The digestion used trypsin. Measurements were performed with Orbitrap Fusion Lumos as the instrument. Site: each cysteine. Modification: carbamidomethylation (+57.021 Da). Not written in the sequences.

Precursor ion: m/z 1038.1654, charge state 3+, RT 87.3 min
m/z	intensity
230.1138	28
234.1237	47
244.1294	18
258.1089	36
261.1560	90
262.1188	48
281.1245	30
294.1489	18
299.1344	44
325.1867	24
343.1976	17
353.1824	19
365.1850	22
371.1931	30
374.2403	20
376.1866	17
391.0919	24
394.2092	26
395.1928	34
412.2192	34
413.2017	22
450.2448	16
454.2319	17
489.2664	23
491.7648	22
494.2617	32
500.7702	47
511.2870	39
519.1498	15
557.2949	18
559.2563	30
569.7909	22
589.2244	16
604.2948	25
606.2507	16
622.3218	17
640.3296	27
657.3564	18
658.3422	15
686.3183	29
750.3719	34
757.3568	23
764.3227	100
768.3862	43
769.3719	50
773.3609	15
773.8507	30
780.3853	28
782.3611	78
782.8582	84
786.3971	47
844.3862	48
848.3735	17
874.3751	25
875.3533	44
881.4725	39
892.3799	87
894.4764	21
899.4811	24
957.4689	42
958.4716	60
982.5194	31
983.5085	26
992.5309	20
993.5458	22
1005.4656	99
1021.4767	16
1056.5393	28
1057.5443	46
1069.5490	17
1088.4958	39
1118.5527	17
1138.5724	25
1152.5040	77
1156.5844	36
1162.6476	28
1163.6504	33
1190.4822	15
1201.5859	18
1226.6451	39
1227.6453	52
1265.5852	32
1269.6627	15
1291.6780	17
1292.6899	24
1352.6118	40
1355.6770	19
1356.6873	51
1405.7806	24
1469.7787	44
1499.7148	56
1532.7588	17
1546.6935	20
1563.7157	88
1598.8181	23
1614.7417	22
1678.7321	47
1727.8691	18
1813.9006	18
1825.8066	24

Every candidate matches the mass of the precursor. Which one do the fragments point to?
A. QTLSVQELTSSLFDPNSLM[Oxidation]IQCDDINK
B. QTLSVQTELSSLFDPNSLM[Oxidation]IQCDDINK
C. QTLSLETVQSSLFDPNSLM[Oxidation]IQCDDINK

A
Matched b and y ions stand at 19 for A, 17 for B and 16 for C.

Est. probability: 0.99
Annotation: y6+ 764.3227, y8+ 1005.4656, y2+ 261.1560, y13+ 1563.7157, y7+ 892.3799, y13++ isotope 782.8582, y13++ 782.3611, y9+ 1152.5040, y13-CH4SO+ 1499.7148, b7-NH3+ 769.3719, b7+ 786.3971, y14+ 1678.7321, y7-NH3+ 875.3533, PNS internal 299.1344, b7-H2O+ 768.3862, y11+ 1352.6118, b5-H2O+ 511.2870, b8-H2O+ 881.4725, b11-H2O+ 1156.5844, QE internal 258.1089, b4-H2O+ 412.2192, y10+ 1265.5852, b9-H2O+ 982.5194, QEL internal 371.1931, y13-NH3++ 773.8507, PNSLM[Oxidation] internal 559.2563, PNS-H2O internal 281.1245, b2+ 230.1138, b6-NH3+ 640.3296, b9-NH3+ 983.5085, y5+ 604.2948, y7-H2O+ 874.3751, b3-H2O+ 325.1867, CDD internal 391.0919, y15+ 1825.8066, b8+ 899.4811, y4+ 489.2664, b4-NH3+ 413.2017, y14-CH4SO+ 1614.7417, y13-NH3+ 1546.6935, y3+ 374.2403, QEL-H2O internal 353.1824, y2-NH3+ 244.1294, b6+ 657.3564, y10-CH4SO+ 1201.5859, LFD internal 376.1866, b3+ 343.1976, b14-NH3+ 1532.7588, b10-H2O+ 1069.5490, QCDD internal 519.1498, b12-H2O+ 1269.6627, y13-H2O++ 773.3609
Further peaks fit a co-eluting peptide: NFSGAELEGLVISASSFAM[Oxidation]K, charge 2, m/z 1037.51; its peaks: b2+ 262.1188, y2+ 294.1489, y3+ 365.1850, b6+ 606.2507, y6+ 686.3183, y7+ 757.3568, y8+ 844.3862, b8+ 848.3735, y9+ 957.4689, y10+ 1056.5393, y12+ 1226.6451